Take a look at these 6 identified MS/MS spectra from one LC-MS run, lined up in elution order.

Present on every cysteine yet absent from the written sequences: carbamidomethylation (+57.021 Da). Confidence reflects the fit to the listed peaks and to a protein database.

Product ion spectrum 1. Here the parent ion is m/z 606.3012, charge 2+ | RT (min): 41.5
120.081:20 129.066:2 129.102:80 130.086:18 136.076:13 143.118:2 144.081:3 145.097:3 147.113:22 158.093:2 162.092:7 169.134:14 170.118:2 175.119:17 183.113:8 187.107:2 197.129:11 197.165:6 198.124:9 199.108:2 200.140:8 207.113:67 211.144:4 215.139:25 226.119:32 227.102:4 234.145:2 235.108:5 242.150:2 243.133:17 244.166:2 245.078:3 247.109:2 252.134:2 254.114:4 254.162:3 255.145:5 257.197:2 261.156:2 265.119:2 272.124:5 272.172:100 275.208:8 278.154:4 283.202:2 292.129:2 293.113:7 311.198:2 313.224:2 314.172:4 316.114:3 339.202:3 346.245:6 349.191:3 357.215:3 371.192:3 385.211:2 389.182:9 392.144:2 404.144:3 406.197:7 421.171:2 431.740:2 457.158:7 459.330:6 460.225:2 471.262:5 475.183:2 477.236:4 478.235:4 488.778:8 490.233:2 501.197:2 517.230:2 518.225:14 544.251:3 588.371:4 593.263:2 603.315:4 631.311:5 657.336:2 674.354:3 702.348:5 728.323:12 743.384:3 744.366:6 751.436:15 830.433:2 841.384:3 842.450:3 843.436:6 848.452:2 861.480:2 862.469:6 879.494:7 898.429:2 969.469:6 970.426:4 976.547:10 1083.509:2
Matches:
1) KIETFDEAMK (0.90)
Chemical formula: C53H86N12O18S
Calculated monoisotopic mass: 1210.5904 Da
Order not shown by the fragments: T4-F5
Fragment assignments:
  120.081 imm F
  129.102 y1-H2O
  130.086 y1-NH3
  147.113 y1
  278.154 y2
  349.191 y3
  460.225 y4-H2O
  478.235 y4
  593.263 y5
  841.384 y7
  970.426 y8
  1083.509 y9
Probably co-isolated: SFPQYELAKK/2 at m/z 605.83, with b2 235.108, y2 275.208, y3 346.245, y4 459.330, y5 588.371, y6 751.436, y7 879.494, y8 976.547

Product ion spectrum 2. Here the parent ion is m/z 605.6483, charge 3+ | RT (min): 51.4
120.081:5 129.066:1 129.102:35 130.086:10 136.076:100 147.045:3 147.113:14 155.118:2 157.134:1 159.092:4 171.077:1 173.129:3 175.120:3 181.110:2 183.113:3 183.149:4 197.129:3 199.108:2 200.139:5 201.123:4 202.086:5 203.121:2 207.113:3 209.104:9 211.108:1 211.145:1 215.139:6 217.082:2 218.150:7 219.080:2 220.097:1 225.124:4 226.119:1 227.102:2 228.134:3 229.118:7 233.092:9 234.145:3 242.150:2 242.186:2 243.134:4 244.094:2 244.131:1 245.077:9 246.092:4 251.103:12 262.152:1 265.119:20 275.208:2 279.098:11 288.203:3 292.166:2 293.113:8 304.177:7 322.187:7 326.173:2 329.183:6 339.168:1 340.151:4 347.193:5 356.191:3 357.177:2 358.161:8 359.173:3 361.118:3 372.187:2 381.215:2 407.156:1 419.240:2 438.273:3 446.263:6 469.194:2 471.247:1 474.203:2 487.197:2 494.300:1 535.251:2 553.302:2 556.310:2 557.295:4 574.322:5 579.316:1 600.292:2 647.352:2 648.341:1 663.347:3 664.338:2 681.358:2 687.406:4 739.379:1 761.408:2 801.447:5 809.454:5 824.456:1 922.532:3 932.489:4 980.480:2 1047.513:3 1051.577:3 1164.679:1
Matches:
1) HAIPIDNETSDKLFSK (0.90)
Chemical formula: C80H127N21O27
Calculated monoisotopic mass: 1813.9210 Da
Order not shown by the fragments: H1-A2, I5-D6, N7-T9, S10-K12
Fragment assignments:
  120.081 imm F
  129.102 y1-H2O
  130.086 y1-NH3
  147.113 y1
  181.110 a2
  209.104 b2
  234.145 y2
  304.177 b3-H2O
  322.187 b3
  381.215 y3
  419.240 b4
  494.300 y4
  647.352 b6
  824.456 y7
Probably co-isolated: YDMNIQVEAK/2 at m/z 605.79, with y2 218.150, b2 279.098, y3 347.193, y4 446.263, y5 574.322, y6 687.406, y7 801.447, y8 932.489, y9 1047.513

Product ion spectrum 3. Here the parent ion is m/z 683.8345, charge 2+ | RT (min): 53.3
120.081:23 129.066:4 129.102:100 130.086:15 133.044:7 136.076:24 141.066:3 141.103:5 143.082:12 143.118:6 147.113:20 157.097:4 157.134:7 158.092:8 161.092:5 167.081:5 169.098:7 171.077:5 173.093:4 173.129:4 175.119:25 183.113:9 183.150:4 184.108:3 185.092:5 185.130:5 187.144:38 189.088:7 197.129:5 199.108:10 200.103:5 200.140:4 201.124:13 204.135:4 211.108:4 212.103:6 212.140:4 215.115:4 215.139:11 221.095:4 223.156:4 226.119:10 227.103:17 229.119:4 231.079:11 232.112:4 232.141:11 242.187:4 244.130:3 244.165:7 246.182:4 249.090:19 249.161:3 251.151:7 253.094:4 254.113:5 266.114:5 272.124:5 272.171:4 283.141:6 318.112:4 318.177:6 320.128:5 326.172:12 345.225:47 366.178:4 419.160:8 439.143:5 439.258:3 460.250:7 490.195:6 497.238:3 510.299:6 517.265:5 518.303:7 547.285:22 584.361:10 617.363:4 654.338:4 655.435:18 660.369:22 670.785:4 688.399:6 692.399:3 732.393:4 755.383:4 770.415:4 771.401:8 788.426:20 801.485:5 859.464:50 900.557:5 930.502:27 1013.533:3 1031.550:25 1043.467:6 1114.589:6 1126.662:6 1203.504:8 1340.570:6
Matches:
1) STM(ox)TAAQISDLGR (0.99)
Chemical formula: C54H95N17O22S
Calculated monoisotopic mass: 1365.6558 Da
Order not shown by the fragments: S1-T2
Fragment assignments:
  158.092 y1-NH3
  161.092 a2
  171.077 b2-H2O
  175.119 y1
  189.088 b2
  215.115 y2-NH3
  226.119 int TAA-H2O
  232.141 y2
  244.130 int TAA
  272.124 b3-CH4SO
  318.112 b3-H2O
  320.128 int M(ox)TA
  345.225 y3
  419.160 b4-H2O
  460.250 y4
  490.195 b5-H2O
  547.285 y5
  660.369 y6
  770.415 y7-H2O
  771.401 y7-NH3
  788.426 y7
  859.464 y8
  930.502 y9
  1013.533 y10-H2O
  1031.550 y10
  1114.589 y11-CH4SO
Probably co-isolated: LKPEVLAVTVGNK/2 at m/z 684.42, with y1 147.113, b2 242.187, y3 318.177, y6 617.363, y7 688.399, y8 801.485, y9 900.557

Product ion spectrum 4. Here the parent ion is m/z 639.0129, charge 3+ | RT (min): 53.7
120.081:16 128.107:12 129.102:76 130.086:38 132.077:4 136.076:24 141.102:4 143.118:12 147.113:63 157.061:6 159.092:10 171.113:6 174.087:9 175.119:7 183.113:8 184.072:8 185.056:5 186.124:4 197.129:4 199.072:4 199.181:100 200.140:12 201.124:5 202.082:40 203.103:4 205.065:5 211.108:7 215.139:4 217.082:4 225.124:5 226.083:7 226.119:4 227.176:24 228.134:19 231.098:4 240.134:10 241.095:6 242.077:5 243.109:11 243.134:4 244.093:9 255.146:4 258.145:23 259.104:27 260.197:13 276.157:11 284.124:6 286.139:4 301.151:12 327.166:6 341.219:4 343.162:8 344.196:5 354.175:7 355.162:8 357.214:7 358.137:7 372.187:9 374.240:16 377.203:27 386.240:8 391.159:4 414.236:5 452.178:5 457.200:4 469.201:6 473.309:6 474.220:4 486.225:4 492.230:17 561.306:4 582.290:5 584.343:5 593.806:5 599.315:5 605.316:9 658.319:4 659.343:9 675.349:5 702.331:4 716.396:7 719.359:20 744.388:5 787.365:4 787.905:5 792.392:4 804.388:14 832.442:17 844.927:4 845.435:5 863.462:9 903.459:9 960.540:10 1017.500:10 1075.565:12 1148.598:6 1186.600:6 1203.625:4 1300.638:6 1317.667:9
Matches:
1) LLNSGINQDKLNLDTEK (0.99)
Chemical formula: C81H139N23O30
Calculated monoisotopic mass: 1914.0058 Da
Order not shown by the fragments: G5-I6
Fragment assignments:
  129.102 y1-H2O
  130.086 y1-NH3
  147.113 y1
  199.181 a2
  227.176 b2
  241.095 int NSG-H2O
  258.145 y2-H2O
  259.104 int NSG
  276.157 y2
  341.219 b3
  343.162 int NLD
  357.214 int DKL
  358.137 int NQD
  372.187 int QDK
  377.203 y3
  474.220 y4-H2O
  492.230 y4
  593.806 y10-NH3++
  605.316 y5
  659.343 y11++
  702.331 y6-NH3
  719.359 y6
  744.388 y13++
  787.905 y14++
  832.442 y7
  844.927 y15++
  845.435 y15++ isotope
  960.540 y8
  1075.565 y9
  1186.600 y10-NH3
  1203.625 y10
  1300.638 y11-NH3
  1317.667 y11
Probably co-isolated: KGDIFNEVNIK/2 at m/z 638.85, with b2 186.124, y2 260.197, b3 301.151, y3 374.240, b4 414.236, y4 473.309, b5 561.306, b6 675.349, y6 716.396, b7 804.388, y7 863.462, b8 903.459, b9 1017.500, y10 1148.598

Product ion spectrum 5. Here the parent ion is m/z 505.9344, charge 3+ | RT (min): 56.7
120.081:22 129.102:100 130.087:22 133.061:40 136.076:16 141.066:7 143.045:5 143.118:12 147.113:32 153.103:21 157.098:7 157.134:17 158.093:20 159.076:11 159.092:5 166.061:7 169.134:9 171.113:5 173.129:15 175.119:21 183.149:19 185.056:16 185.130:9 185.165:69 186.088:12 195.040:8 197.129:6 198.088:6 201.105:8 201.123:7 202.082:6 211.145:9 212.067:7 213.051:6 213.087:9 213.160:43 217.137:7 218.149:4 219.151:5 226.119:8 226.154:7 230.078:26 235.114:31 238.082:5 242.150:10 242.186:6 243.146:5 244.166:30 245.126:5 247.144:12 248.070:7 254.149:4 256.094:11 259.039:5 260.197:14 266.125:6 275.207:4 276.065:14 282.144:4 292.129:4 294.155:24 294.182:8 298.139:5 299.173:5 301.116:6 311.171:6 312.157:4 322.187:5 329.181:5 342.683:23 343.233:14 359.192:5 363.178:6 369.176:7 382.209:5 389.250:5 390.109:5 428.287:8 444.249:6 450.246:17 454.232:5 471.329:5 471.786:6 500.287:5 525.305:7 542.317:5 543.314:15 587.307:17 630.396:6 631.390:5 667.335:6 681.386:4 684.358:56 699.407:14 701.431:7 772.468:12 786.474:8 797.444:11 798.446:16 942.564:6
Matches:
1) DCNALGVDSIKVPK (0.90)
Chemical formula: C64H110N18O22S
Calculated monoisotopic mass: 1514.7763 Da
Order not shown by the fragments: D1-C2, A4-L5, G6-V7, D8-I10
Fragment assignments:
  129.102 y1-H2O
  130.087 y1-NH3
  147.113 y1
  226.154 y2-H2O
  244.166 y2
  248.070 a2
  276.065 b2
  343.233 y3
  390.109 b3
  471.329 y4
  471.786 y9++
  786.474 y7
  942.564 y9
Probably co-isolated: DNALQSIAALQNKK/3 at m/z 505.28, with b2 230.078, y2 275.207, b3 301.116, y3 389.250, y5 630.396, y6 701.431, y7 772.468

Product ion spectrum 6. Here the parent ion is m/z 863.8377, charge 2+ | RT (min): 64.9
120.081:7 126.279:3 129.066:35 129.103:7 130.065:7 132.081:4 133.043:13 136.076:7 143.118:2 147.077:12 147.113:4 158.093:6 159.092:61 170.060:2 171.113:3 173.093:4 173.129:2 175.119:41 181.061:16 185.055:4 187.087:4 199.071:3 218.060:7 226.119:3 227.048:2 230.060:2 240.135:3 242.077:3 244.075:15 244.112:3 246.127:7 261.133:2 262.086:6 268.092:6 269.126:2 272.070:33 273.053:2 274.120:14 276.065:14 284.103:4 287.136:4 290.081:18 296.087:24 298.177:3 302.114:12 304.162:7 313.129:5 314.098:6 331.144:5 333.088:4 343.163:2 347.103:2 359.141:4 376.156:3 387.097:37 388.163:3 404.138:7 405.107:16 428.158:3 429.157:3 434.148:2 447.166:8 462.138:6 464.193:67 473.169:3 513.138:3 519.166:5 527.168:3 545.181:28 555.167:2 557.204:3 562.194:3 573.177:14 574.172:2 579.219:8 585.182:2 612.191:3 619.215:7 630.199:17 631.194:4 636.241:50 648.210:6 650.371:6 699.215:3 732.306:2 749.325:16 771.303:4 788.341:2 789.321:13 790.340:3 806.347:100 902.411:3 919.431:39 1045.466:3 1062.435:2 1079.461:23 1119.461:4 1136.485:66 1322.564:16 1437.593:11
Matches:
1) ECDWGCIGLGDCER (0.99)
Chemical formula: C68H103N21O26S3
Calculated monoisotopic mass: 1725.6545 Da
Order not shown by the fragments: E1-C2
Fragment assignments:
  133.043 imm C(cam)
  143.118 int IG-CO
  158.093 y1-NH3
  159.092 imm W
  171.113 int IG
  175.119 y1
  218.060 int GC
  262.086 a2
  272.070 b2-H2O
  274.120 int DW-CO
  276.065 int CD
  287.136 y2-NH3
  290.081 b2
  302.114 int DW
  304.162 y2
  331.144 int GCI
  333.088 int GDC
  343.163 int GLGD
  387.097 b3-H2O
  388.163 int GCIG
  404.138 int WGC
  405.107 b3
  447.166 y3-NH3
  464.193 y3
  519.166 int CDWG
  562.194 y4-NH3
  573.177 b4-H2O
  579.219 y4
  619.215 y5-NH3
  630.199 b5-H2O
  636.241 y5
  648.210 b5
  732.306 y6-NH3
  749.325 y6
  788.341 y7-H2O
  789.321 y7-NH3
  806.347 y7
  902.411 y8-NH3
  919.431 y8
  1062.435 y9-NH3
  1079.461 y9
  1119.461 y10-NH3
  1136.485 y10
  1322.564 y11
  1437.593 y12

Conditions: The sample derives from Treponema denticola ATCC 35405. Recorded for this sample: strain: ATCC 35405. The protease used was trypsin. Instrument = Q Exactive; fragmentation = HCD.